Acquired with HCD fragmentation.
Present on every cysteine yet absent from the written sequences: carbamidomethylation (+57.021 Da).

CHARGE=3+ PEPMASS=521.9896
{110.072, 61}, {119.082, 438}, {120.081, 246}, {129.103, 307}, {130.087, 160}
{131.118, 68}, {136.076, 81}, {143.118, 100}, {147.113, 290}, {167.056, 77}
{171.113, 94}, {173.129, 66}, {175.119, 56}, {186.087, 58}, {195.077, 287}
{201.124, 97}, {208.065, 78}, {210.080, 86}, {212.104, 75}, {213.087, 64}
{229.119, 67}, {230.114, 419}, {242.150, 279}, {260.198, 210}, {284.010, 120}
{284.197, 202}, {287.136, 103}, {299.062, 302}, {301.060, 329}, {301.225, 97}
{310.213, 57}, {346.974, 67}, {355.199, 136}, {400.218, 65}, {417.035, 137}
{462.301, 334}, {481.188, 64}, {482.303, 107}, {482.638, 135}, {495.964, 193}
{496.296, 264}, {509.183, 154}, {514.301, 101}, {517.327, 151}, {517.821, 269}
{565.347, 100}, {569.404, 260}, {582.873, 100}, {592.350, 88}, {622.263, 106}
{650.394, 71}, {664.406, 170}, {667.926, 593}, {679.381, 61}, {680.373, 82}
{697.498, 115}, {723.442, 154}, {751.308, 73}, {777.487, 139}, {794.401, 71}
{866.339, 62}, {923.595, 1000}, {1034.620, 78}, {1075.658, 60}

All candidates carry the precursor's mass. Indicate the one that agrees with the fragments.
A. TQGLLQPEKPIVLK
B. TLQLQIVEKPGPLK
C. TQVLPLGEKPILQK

Answer: A
Counting the matched b and y ions gives 11 for A, 2 for B and 3 for C.

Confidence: 99%
Fragment matches:
147.113,y(1) +K
260.198,y(2) +L
569.404,y(5) +PIV
697.498,y(6) +K
923.595,y(8) +PE
462.301,y(8)^2
582.873,y(10)^2 +LQ
667.926,y(12)^2 +GL
230.114,b(2) +TQ
287.136,b(3) +G
400.218,b(4) +L
129.103,y(1)-H2O
130.087,y(1)-NH3
1034.620,y(9)-NH3
517.327,y(9)-H2O^2
517.821,y(9)-NH3^2
723.442,y(13)-NH3^2
212.104,b(2)-H2O
213.087,b(2)-NH3
143.118,int GL-CO
171.113,int GL
186.087,int QG
242.150,int LQ
284.197,int GLL
310.213,int PIV
355.199,int PEK
664.406,int PEKPIV